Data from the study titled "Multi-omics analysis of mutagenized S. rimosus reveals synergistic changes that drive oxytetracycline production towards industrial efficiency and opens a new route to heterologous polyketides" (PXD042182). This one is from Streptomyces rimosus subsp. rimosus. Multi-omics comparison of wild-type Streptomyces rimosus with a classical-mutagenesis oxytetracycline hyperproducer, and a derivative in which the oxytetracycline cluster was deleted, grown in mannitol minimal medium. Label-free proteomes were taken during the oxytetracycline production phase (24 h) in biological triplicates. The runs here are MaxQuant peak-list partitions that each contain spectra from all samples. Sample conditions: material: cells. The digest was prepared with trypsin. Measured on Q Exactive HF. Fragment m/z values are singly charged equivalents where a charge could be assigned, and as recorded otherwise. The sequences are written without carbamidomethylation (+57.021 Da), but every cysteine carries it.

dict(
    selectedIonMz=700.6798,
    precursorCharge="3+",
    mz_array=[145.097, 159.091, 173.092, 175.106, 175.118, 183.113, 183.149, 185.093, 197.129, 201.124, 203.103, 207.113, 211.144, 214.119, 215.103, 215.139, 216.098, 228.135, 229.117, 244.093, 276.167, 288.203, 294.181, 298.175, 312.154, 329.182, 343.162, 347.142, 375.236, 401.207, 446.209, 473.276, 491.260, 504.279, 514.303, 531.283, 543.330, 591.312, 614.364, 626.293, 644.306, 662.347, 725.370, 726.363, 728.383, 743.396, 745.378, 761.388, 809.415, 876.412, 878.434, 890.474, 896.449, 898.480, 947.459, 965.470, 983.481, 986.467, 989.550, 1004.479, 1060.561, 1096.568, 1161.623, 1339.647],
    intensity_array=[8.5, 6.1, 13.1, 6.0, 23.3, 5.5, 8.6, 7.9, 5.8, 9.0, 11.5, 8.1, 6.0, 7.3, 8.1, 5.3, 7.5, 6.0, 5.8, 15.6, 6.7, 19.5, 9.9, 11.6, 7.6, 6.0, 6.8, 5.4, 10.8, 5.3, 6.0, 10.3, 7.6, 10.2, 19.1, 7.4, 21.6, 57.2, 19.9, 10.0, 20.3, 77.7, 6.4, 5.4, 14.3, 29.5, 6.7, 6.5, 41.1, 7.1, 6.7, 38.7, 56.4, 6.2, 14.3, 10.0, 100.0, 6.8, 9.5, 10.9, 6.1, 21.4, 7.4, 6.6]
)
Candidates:
* TTINTMVDQLSSFASEVTR	confident
Modified residues: none
Molecular formula: C88H146N24O33S
Calculated monoisotopic mass: 2099.0205 Da
Precursor mass error: -1.4 ppm
Protein match: histidine kinase (barA1, A0ABY3YRU7)
Taxon: Streptomyces rimosus
Order not fixed by the main ion series: I3-T5, M6-V7
Fragment assignments:
| m/z | ion |
|---|---|
| 175.106 | a2 |
| 175.118 | y1 |
| 183.113 | LS-H2O internal |
| 185.093 | b2-H2O |
| 197.129 | TI-H2O internal |
| 201.124 | LS internal |
| 203.103 | b2 |
| 215.103 | VD internal |
| 215.139 | TI internal |
| 216.098 | NT internal |
| 228.135 | IN internal |
| 229.117 | EV internal |
| 244.093 | DQ internal |
| 276.167 | y2 |
| 298.175 | b3-H2O |
| 329.182 | TIN internal |
| 343.162 | VDQ internal |
| 375.236 | y3 |
| 446.209 | NTMV internal |
| 504.279 | y4 |
| 531.283 | b5 |
| 591.312 | y5 |
| 644.306 | b6-H2O |
| 662.347 | y6 |
| 761.388 | b7 |
| 809.415 | y7 |
| 876.412 | b8 |
| 878.434 | y8-H2O |
| 896.449 | y8 |
| 965.470 | y9-H2O |
| 983.481 | y9 |
| 986.467 | b9-H2O |
| 1004.479 | b9 |
| 1096.568 | y10 |
| 1339.647 | y12 |